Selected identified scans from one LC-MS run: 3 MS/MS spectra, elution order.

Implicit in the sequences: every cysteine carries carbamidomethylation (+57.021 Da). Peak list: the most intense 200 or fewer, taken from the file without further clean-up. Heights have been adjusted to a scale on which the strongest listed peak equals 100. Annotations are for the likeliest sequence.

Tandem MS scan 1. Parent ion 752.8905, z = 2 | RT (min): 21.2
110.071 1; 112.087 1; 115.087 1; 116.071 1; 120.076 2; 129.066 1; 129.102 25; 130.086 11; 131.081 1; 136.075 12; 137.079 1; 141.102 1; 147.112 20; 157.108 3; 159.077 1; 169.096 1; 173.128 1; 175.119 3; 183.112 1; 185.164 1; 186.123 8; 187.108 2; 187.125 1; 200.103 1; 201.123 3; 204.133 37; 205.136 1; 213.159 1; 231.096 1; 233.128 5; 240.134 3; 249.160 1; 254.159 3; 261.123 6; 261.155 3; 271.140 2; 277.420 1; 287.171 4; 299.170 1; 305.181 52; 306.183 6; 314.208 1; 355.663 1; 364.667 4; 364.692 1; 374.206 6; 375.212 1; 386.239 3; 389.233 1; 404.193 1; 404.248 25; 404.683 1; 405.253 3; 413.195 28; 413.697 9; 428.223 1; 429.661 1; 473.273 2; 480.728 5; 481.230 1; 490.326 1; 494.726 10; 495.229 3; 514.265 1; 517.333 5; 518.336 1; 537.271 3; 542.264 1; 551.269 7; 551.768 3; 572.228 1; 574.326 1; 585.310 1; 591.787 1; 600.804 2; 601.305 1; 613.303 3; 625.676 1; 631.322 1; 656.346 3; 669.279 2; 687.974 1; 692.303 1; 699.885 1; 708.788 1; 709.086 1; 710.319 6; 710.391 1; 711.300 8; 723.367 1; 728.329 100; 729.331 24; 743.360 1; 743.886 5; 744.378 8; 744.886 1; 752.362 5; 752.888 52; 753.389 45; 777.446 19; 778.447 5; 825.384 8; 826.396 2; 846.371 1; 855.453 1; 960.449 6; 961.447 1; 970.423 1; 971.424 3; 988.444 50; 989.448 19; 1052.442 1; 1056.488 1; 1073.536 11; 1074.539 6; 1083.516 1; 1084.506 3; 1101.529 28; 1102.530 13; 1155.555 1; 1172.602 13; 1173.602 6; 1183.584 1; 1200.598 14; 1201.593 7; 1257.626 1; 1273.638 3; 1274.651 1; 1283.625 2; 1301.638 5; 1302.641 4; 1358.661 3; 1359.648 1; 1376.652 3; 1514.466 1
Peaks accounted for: 112.09 immonium R-17 | 129.10 y1-18 | 130.09 y1-17 | 131.08 int(TG-28) | 136.08 immonium Y | 137.08 immonium Y M+1 | 147.11 y1 | 159.08 int(TG) | 173.13 int(VT-28) | 183.11 int(VT-18) | 185.16 int(IV-28) | 186.12 y2-18 | 187.11 y2-17 | 187.13 y2-18 M+1 | 201.12 int(VT) | 204.13 y2 | 205.14 y2 M+1 | 213.16 int(IV) | 233.13 int(PY-28) | 254.16 b2 | 261.12 int(PY) | 287.17 y3-18 | 305.18 y3 | 306.18 y3 M+1 | 314.21 int(IVT) | 355.66 b7-18^2+ | 364.67 b7^2+ | 374.21 int(PYI) | 375.21 int(PYI) M+1 | 386.24 y4-18 | 404.19 b8-18^2+ | 404.25 y4 | 404.68 b8-17^2+ | 405.25 y4 M+1 | 413.20 b8^2+ | 413.70 b8^2+ M+1 | 428.22 b4 | 473.27 int(PYIV) | 494.73 b9^2+ | 495.23 b9^2+ M+1 | 517.33 y5 | 518.34 y5 M+1 | 542.26 b5 | 551.27 b10^2+ | 551.77 b10^2+ M+1 | 572.23 int(PSSNAD) | 585.31 a6 | 600.80 b11^2+ | 601.31 b11^2+ M+1 | 613.30 b6 | 710.32 b7-18 | 711.30 b7-17 | 728.33 b7 | 729.33 b7 M+1 | 743.89 prec-18^2+ | 744.38 prec-17^2+ | 744.89 prec-17^2+ M+1 | 752.89 prec^2+ | 753.39 prec^2+ M+1 | 777.45 y7 | 778.45 y7 M+1 | 825.38 b8 | 960.45 a9 | 961.45 a9 M+1 | 970.42 b9-18 | 971.42 b9-17 | 988.44 b9 | 989.45 b9 M+1 | 1073.54 a10 | 1074.54 a10 M+1 | 1083.52 b10-18 | 1084.51 b10-17 | 1101.53 b10 | 1102.53 b10 M+1 | 1172.60 a11 | 1173.60 a11 M+1 | 1200.60 b11 | 1201.59 b11 M+1 | 1283.63 b12-18 | 1301.64 b12 | 1302.64 b12 M+1 | 1358.66 b13
Proposed peptide: RPSSNADPYIVTGK (confidence 99%)

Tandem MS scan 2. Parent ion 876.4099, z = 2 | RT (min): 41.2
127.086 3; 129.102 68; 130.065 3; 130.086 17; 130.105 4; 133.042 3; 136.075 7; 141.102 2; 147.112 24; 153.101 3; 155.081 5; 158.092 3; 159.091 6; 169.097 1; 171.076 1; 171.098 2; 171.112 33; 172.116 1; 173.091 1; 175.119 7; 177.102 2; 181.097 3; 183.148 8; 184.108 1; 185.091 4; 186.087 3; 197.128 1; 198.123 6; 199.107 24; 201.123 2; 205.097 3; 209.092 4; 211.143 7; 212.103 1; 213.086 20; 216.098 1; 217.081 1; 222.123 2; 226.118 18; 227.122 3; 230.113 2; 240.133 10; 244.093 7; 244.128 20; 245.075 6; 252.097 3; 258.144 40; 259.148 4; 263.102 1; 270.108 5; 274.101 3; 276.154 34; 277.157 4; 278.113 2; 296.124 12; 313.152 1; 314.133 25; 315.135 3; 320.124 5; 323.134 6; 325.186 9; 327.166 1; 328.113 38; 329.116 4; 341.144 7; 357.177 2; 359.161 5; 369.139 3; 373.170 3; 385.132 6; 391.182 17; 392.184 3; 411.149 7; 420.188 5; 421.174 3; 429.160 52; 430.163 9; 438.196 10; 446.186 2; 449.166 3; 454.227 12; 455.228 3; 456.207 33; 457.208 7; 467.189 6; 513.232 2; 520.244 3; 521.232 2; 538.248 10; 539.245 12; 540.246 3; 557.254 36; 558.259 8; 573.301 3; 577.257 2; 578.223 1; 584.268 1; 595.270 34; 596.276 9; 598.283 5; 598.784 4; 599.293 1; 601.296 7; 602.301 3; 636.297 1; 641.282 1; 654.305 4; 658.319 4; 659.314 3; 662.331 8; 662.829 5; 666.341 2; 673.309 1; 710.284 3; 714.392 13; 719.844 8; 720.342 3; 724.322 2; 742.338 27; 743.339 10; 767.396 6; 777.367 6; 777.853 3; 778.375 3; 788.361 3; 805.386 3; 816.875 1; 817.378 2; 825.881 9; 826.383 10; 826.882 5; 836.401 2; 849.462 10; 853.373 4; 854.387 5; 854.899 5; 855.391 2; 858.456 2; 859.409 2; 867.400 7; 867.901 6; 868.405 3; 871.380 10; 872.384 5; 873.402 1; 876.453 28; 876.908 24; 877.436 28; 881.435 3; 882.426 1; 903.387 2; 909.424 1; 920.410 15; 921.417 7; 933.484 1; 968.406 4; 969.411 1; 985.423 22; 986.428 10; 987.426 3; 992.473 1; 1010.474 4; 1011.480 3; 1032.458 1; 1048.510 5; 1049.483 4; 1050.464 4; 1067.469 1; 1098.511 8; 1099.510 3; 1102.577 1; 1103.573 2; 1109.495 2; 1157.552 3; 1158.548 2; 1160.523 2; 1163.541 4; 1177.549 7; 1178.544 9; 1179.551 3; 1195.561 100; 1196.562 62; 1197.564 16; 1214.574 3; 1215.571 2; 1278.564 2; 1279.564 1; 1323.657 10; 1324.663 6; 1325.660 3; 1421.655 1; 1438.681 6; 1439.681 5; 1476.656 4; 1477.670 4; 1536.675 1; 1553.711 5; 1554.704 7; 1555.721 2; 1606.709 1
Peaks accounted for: 129.10 y1-18 | 130.09 y1-17 | 130.11 y1-18 M+1 | 147.11 y1 | 171.11 a2 | 172.12 a2 M+1 | 177.10 int(FG-28) | 181.10 b2-18 | 183.15 int(PI-28) | 185.09 int(PD-28) | 199.11 b2 | 205.10 int(FG) | 211.14 int(PI) | 213.09 int(PD) | 216.10 int(NE-28) | 217.08 int(DE-28) | 244.09 int(NE) | 244.13 int(DK) | 245.08 int(DE) | 258.14 y2-18 | 259.15 y2-18 M+1 | 263.10 int(FD) | 276.15 y2 | 277.16 y2 M+1 | 296.12 b3-18 | 314.13 b3 | 315.14 b3 M+1 | 320.12 int(GFD) | 325.19 int(PIN) | 328.11 int(PDD) | 329.12 int(PDD) M+1 | 357.18 int(INE) | 373.17 y3-18 | 391.18 y3 | 392.18 y3 M+1 | 411.15 b4-18 | 429.16 b4 | 430.16 b4 M+1 | 449.17 int(GFDE) | 454.23 int(PINE) | 455.23 int(PINE) M+1 | 456.21 int(PDDK) | 457.21 int(PDDK) M+1 | 467.19 int(FGFD) | 520.24 y4-18 | 538.25 y4 | 539.25 b5-18 | 540.25 b5-18 M+1 | 557.25 b5 | 558.26 b5 M+1 | 577.26 y5-18 | 595.27 y5 | 596.28 y5 M+1 | 598.28 y10^2+ | 598.78 y10^2+ M+1 | 601.30 int(PINEF) | 602.30 int(PINEF) M+1 | 636.30 b6-18 | 654.31 b6 | 658.32 int(PINEFG) | 662.33 y11^2+ | 662.83 y11^2+ M+1 | 666.34 int(PDDKPI) | 719.84 y12^2+ | 720.34 y12^2+ M+1 | 724.32 y6-18 | 742.34 y6 | 743.34 y6 M+1 | 767.40 b7 | 816.88 y14-18^2+ | 817.38 y14-17^2+ | 825.88 y14^2+ | 826.38 y14^2+ M+1 | 826.88 y14^2+ M+2 | 853.37 y7-18 | 867.40 prec-18^2+ | 867.90 prec-18^2+ M+1 | 868.41 prec-18^2+ M+2 | 871.38 y7 | 872.38 y7 M+1 | 881.44 b8 | 968.41 y8-17 | 969.41 y8-17 M+1 | 985.42 y8 | 986.43 y8 M+1 | 987.43 y8 M+2 | 992.47 b9-18 | 1010.47 b9 | 1011.48 b9 M+1 | 1098.51 y9 | 1099.51 y9 M+1 | 1157.55 b10 | 1158.55 b10 M+1 | 1177.55 y10-18 | 1178.54 y10-18 M+1 | 1179.55 y10-18 M+2 | 1195.56 y10 | 1196.56 y10 M+1 | 1197.56 y10 M+2 | 1214.57 b11 | 1215.57 b11 M+1 | 1323.66 y11 | 1324.66 y11 M+1 | 1325.66 y11 M+2 | 1421.66 y12-17 | 1438.68 y12 | 1439.68 y12 M+1 | 1476.66 b13 | 1477.67 b13 M+1 | 1536.68 y13-17 | 1553.71 y13 | 1554.70 y13 M+1
Proposed peptide: TPDDKPINEFGFDEK (confidence 99%)

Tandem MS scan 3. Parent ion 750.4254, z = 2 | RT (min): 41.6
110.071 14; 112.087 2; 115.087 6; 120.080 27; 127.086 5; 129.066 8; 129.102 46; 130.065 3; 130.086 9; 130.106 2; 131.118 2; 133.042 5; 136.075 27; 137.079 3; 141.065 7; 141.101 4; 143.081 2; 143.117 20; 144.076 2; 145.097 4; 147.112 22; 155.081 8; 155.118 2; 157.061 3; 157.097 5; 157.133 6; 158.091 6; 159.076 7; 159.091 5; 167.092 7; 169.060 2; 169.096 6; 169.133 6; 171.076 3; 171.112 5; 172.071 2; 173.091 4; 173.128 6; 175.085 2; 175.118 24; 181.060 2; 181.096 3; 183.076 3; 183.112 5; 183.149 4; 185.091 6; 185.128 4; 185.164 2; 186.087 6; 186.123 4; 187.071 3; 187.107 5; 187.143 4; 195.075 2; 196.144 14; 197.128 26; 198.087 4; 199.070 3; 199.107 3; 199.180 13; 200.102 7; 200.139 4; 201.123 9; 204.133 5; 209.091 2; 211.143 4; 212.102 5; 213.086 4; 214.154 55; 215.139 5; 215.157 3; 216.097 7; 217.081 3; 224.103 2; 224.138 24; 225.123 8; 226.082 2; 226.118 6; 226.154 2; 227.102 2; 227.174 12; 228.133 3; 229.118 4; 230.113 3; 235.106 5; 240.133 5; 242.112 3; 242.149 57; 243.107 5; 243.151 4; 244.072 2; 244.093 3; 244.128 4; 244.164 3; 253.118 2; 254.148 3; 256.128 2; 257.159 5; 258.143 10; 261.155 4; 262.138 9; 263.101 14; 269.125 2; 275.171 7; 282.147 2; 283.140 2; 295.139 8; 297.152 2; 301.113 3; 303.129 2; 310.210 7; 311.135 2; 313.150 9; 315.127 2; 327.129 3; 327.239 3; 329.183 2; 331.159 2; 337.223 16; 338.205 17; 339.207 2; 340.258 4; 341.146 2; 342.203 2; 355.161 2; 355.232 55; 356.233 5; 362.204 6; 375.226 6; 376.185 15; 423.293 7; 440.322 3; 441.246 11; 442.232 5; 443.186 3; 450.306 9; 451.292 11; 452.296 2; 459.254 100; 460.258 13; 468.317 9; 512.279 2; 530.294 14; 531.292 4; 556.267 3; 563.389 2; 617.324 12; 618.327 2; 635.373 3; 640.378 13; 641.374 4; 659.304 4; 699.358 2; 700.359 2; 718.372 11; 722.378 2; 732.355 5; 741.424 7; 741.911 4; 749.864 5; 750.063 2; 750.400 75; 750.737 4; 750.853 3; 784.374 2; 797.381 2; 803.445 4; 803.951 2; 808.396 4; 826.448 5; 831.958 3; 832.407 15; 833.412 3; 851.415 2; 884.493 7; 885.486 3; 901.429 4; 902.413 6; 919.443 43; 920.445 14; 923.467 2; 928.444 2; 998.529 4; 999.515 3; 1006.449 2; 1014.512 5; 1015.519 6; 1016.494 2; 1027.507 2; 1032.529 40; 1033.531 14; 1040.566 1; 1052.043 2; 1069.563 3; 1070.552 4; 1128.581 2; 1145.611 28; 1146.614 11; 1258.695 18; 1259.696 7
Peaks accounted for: 129.10 y1-18 | 130.09 y1-17 | 130.11 y1-18 M+1 | 141.07 int(SA-18) | 141.10 int(AP-28) | 147.11 y1 | 157.10 int(PS-28) | 159.08 int(SA) | 169.10 int(AP) | 173.13 int(LS-28) | 183.11 int(LS-18) | 185.09 int(PS) | 198.09 int(NT-18) | 199.18 int(LI-28) | 201.12 int(LS) | 214.15 a2 | 215.16 a2 M+1 | 216.10 int(NT) | 224.14 b2-18 | 225.12 b2-17 | 227.17 int(LI) | 242.15 b2 | 243.15 b2 M+1 | 256.13 int(SAP) | 257.16 y2-18 | 258.14 y2-17 | 275.17 y2 | 295.14 int(PSQ-18) | 303.13 int(SNT) | 313.15 int(PSQ) | 327.24 a3 | 337.22 b3-18 | 338.21 b3-17 | 339.21 b3-17 M+1 | 340.26 int(LII) | 355.23 b3 | 356.23 b3 M+1 | 362.20 y3 | 440.32 a4 | 441.25 y4-18 | 442.23 y4-17 | 450.31 b4-18 | 451.29 b4-17 | 452.30 b4-17 M+1 | 459.25 y4 | 460.26 y4 M+1 | 468.32 b4 | 512.28 y5-18 | 530.29 y5 | 531.29 y5 M+1 | 563.39 b5-18 | 617.32 y6 | 618.33 y6 M+1 | 700.36 y7-18 | 718.37 y7 | 741.42 prec-18^2+ | 741.91 prec-17^2+ | 832.41 y8 | 833.41 y8 M+1 | 901.43 y9-18 | 902.41 y9-17 | 919.44 y9 | 920.45 y9 M+1 | 1014.51 y10-18 | 1015.52 y10-18 M+1 | 1032.53 y10 | 1033.53 y10 M+1 | 1128.58 y11-17 | 1145.61 y11 | 1146.61 y11 M+1 | 1258.70 y12 | 1259.70 y12 M+1
Proposed peptide: QLIILSNTSAPSQK (confidence 99%)

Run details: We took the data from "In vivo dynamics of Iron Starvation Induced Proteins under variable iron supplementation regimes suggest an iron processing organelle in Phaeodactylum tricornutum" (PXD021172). The sample is from Phaeodactylum tricornutum. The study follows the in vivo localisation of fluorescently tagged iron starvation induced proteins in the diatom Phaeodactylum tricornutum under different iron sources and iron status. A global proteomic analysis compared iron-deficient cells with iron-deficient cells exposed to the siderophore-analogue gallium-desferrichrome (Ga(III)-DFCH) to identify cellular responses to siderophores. Digestion of the proteins employed trypsin. Instrument of acquisition: Q Exactive Plus.